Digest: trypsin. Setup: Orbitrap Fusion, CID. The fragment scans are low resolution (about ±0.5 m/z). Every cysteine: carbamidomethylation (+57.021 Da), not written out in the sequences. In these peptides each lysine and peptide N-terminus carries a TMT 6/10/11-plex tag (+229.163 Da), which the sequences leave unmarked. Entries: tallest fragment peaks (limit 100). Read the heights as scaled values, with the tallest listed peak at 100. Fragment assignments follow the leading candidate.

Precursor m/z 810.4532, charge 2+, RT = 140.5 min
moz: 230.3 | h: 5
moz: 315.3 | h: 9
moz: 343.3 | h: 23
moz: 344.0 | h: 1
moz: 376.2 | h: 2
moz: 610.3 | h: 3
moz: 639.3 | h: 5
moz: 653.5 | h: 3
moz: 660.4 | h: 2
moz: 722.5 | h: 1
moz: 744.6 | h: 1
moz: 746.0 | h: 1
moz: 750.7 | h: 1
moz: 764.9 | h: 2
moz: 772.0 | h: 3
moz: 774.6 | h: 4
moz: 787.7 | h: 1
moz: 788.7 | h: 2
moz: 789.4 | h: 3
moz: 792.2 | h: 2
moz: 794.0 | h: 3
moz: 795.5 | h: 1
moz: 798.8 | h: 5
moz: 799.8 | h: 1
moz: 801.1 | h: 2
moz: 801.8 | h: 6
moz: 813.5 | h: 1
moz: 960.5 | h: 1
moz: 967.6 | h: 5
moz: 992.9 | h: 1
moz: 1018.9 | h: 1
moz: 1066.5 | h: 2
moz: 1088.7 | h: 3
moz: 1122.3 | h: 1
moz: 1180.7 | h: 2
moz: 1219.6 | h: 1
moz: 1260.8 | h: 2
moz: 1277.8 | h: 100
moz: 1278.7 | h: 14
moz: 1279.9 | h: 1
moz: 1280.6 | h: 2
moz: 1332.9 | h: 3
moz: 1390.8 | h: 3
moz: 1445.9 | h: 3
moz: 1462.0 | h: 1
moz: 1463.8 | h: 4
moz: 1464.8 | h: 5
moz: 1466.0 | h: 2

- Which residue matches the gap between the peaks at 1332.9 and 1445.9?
  Spacing 113.0 -> leucine or isoleucine (L/I), residue mass 113.1.

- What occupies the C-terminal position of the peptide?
  R (arginine).

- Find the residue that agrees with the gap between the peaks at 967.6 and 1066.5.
  The match is valine (V): gap 98.9, residue mass 99.1.

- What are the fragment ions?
  y7 967.6, y8 1066.5, y10 1277.8, y10++ 639.3, b1 343.3, b4 653.5, b7 1088.7, b9 1332.9, b10 1445.9, y10-NH3 1260.8, a1 315.3, y10 isotope 1278.7

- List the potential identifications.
  IPNVCFQMLLR [99%]

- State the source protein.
  acetyl-CoA carboxytransferase (PAPYR_5624, A0ABQ8UHD7), residues 779 to 789.

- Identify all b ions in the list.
  b1, b4, b7, b9 and b10.

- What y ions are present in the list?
  y7, y8 and y10.